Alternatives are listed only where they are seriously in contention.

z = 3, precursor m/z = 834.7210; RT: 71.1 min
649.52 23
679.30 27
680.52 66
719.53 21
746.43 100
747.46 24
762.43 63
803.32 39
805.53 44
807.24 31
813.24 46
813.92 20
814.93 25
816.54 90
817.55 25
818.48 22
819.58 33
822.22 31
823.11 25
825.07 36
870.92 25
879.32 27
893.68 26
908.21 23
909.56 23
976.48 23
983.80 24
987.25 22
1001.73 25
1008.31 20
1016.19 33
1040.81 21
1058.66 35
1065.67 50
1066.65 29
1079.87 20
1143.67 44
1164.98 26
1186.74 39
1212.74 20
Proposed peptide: ETGEIKEQEVFM[Oxidation]GDFPLMTER
Probability correct: 99%
Modified residues: oxidation on M12
Calculated mass: 2501.1454 Da
Precursor mass error: -1.7 ppm
Share of listed intensity explained: 40%
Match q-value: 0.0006
Protein match: DNA-directed RNA polymerase subunit beta (rpoB, Q18CF1)
Location: 101-121
Species: Clostridioides difficile
Stretches of unproven order: E1-I5, K6-V10, G13-D14, L17-E20
Ions assigned:
649.52 23 y5
679.30 27 n/a
680.52 66 y11 2+
719.53 21 b12 2+
746.43 100 y6
747.46 24 y6 isotope
762.43 63 n/a
803.32 39 n/a
805.53 44 b14 2+
807.24 31 n/a
813.24 46 n/a
813.92 20 n/a
814.93 25 n/a
816.54 90 n/a
817.55 25 n/a
818.48 22 n/a
819.58 33 n/a
822.22 31 n/a
823.11 25 n/a
825.07 36 n/a
870.92 25 n/a
879.32 27 b15 2+
893.68 26 y7
908.21 23 n/a
909.56 23 n/a
976.48 23 n/a
983.80 24 n/a
987.25 22 y16 2+
1001.73 25 n/a
1008.31 20 n/a
1016.19 33 n/a
1040.81 21 b18-H2O 2+
1058.66 35 n/a
1065.67 50 y9
1066.65 29 y9 isotope
1079.87 20 n/a
1143.67 44 b10
1164.98 26 b20 2+
1186.74 39 n/a
1212.74 20 y10

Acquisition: Species: Clostridioides difficile 050-P50-2011. The sample: material: cells (cytoplasmic proteome); genotype: wild type; treatment: low iron; dose: 0.2 µM iron; time: exponential growth phase; medium: Clostridium difficile minimal medium (CDMM). The digestion used trypsin. Mass spectrometer LTQ Orbitrap Elite, fragmentation CID. Expect fragment mass errors of up to 0.5 m/z.